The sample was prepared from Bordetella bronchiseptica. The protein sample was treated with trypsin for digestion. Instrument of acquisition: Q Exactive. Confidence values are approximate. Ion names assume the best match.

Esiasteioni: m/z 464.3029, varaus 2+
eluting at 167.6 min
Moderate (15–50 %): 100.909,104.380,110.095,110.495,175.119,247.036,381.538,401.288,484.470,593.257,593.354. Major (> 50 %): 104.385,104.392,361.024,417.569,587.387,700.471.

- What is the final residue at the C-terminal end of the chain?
  It is arginine (R).

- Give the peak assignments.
  175.12: y1 +R
401.29: y3 +LL
587.39: y5 +SV
700.47: y6 +L

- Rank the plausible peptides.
  GAVLSVLLR, 99%

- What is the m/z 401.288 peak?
  At m/z 401.288 the ion is y3, which denotes the last 3 residues (LLR), charge 1+.

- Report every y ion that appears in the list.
  y1, y3, y5 and y6.

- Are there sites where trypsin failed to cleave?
  None present.

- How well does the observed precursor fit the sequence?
  Since the calculated m/z is 464.3029, the error works out to -0.1 ppm.